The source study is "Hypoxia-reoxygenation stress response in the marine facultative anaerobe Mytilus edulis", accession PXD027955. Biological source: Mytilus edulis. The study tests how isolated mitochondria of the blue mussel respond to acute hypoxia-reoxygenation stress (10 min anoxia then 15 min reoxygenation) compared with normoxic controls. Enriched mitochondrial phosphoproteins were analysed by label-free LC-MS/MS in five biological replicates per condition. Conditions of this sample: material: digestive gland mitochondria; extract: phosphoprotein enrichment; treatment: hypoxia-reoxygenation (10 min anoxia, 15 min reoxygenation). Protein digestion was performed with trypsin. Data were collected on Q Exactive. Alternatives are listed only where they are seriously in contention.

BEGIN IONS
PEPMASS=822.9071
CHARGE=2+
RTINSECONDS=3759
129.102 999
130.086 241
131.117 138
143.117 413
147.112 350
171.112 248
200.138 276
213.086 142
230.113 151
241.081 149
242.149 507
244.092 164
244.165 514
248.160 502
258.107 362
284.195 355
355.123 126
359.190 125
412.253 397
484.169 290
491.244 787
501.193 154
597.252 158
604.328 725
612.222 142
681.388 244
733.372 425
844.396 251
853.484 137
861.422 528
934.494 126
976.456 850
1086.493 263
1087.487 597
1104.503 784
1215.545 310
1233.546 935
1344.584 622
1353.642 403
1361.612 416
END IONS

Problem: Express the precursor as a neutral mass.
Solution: 1643.800 Da [(m/z − 1.00728) × 2].

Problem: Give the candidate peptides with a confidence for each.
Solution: GLIQEQDQELNETK, probability 0.99

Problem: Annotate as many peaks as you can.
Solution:
129.10 → y1-H2O
1233.55 → y10
976.46 → y8
491.24 → y4
1104.50 → y9
604.33 → y5
1344.58 → y11-NH3
1087.49 → y9-NH3
861.42 → y7
242.15 → int IQ
248.16 → y2
733.37 → y6
1361.61 → y11
143.12 → a2
412.25 → b4
258.11 → int QE
284.20 → b3
147.11 → y1
1215.55 → y10-H2O
1086.49 → y9-H2O
844.40 → y7-NH3
171.11 → b2
130.09 → y1-NH3
244.09 → int QD
501.19 → int QEQD
230.11 → int QE-CO
359.19 → y3-H2O